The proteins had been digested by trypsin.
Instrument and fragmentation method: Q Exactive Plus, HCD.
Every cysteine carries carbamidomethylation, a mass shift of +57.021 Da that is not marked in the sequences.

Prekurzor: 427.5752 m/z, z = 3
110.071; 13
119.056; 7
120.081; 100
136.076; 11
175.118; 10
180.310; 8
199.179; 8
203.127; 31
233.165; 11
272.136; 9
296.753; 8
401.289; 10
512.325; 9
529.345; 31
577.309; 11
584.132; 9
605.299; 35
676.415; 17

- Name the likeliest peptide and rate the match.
  RDGYLFQLLR, 99%

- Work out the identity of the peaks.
  120.081 imm(F) | 136.076 imm(Y) | 175.118 y1 | 272.136 b2 | 401.289 y3 | 512.325 y4-17 | 529.345 y4 | 577.309 a5 | 605.299 b5 | 676.415 y5